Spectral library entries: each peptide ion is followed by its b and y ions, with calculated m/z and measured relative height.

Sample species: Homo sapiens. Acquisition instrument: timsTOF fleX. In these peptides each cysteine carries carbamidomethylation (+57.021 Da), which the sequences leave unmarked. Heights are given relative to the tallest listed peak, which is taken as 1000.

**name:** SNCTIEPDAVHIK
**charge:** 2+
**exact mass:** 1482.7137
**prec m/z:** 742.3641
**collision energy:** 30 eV
m/e        Rel. Int.  ion
================================
362.113    565        b3
397.256    293        y3
567.361    283        y5
576.245    382        b5
705.287    309        b6
779.441    1000       y7
908.484    345        y8
988.404    304        b9
1021.568   429        y9
1087.472   126        b10
1122.615   366        y10
1282.646   262        y11
1337.615   178        b12
END

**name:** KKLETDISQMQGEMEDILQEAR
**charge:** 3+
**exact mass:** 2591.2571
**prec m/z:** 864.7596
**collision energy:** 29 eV
m/e        Rel. Int.  ion
================================
503.257    883        y4
552.771    1000       y9^2
600.372    87         b5
616.341    204        y5
744.872    883        b13^2
775.353    573        y13^2
844.452    796        y7
874.913    505        b15^2
915.515    369        b8
973.495    417        y8
1043.573   505        b9
1104.535   437        y9
1109.540   485        b19^2
1174.061   379        b20^2
1233.578   524        y10
1290.599   301        y11
1549.698   194        y13
END

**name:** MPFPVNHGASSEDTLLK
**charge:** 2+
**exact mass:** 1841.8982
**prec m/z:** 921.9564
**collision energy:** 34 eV
m/e        Rel. Int.  ion
================================
376.169    344        b3
474.329    983        y4
589.356    1000       y5
823.392    328        b7
1020.521   771        y10
END

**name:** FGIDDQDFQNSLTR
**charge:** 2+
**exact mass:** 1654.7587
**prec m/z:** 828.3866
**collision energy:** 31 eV
m/e        Rel. Int.  ion
================================
276.167    438        y2
389.251    444        y3
433.208    250        b4
476.283    1000       y4
548.235    281        b5
590.326    562        y5
676.294    400        b6
718.384    500        y6
791.321    413        b7
865.453    356        y7
938.389    137        b8
980.480    300        y8
1066.448   194        b9
1108.538   250        y9
1180.491   425        b10
1223.565   519        y10
1267.523   425        b11
1338.592   194        y11
1451.676   56         y12
END

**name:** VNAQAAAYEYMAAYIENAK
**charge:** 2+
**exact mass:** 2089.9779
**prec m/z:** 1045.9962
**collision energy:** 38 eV
m/e        Rel. Int.  ion
================================
214.119    702        b2
413.214    851        b4
461.235    377        y4
484.251    509        b5
555.289    667        b6
574.320    474        y5
626.326    1000       b7
737.383    412        y6
789.389    570        b8
808.420    535        y7
879.457    562        y8
918.432    728        b9
1010.498   684        y9
1081.495   290        b10
1173.561   754        y10
1212.535   193        b11
1283.573   395        b12
1302.604   500        y11
1354.610   193        b13
1517.673   438        b14
1536.704   447        y13
1607.741   96         y14
END

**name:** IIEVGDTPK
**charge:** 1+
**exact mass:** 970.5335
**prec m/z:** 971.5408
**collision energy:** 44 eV
m/e        Rel. Int.  ion
================================
345.213    472        y3
356.218    736        b3
455.286    415        b4
512.308    358        b5
517.262    1000       y5
616.330    434        y6
728.383    349        b7
745.373    547        y7
END

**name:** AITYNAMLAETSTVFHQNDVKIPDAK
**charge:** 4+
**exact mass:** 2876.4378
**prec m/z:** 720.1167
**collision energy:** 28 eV
m/e        Rel. Int.  ion
================================
430.230    961        y4
564.306    935        y10^2
755.904    688        y13^2
765.360    792        b7
878.444    1000       b8
885.504    766        y8
900.468    727        y16^2
964.989    623        y17^2
1000.508   286        y18^2
1057.050   766        y19^2
1122.570   1000       y20^2
END

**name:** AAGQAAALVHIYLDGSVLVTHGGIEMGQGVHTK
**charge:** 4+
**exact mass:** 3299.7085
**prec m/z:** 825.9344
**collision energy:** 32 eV
m/e        Rel. Int.  ion
================================
328.162    580        b4
399.199    588        b5
445.746    1000       b10^2
470.236    294        b6
541.273    454        b7
541.309    840        y5
583.819    697        b12^2
607.303    437        y12^2
640.362    824        b13^2
654.357    664        b8
669.368    748        y6
675.833    302        y13^2
697.875    613        b14^2
726.357    513        y14^2
726.386    655        b15^2
726.389    630        y7
753.425    513        b9
775.891    479        y15^2
819.436    504        b17^2
832.433    353        y16^2
857.430    344        y8
881.967    588        y17^2
890.484    92         b10
925.483    773        y18^2
925.512    210        b19^2
1003.568   361        b11
1011.507   76         y20^2
1068.049   386        y21^2
1149.581   613        y22^2
1166.632   546        b12
1213.599   151        y12
1451.706   219        y14
END

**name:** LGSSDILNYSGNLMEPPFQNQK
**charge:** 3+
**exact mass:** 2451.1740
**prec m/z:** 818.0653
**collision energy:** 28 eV
m/e        Rel. Int.  ion
================================
429.727    1000       y7^2
460.204    227        b5
494.248    560        y8^2
559.769    301        y9^2
573.288    282        b6
664.341    375        y5
686.372    282        b7
745.359    519        y13^2
761.394    171        y6
800.415    46         b8
826.891    264        y14^2
858.447    621        y7
940.454    264        y16^2
963.478    389        b9
987.489    116        y8
1118.530   241        y9
1334.659   102        b13
END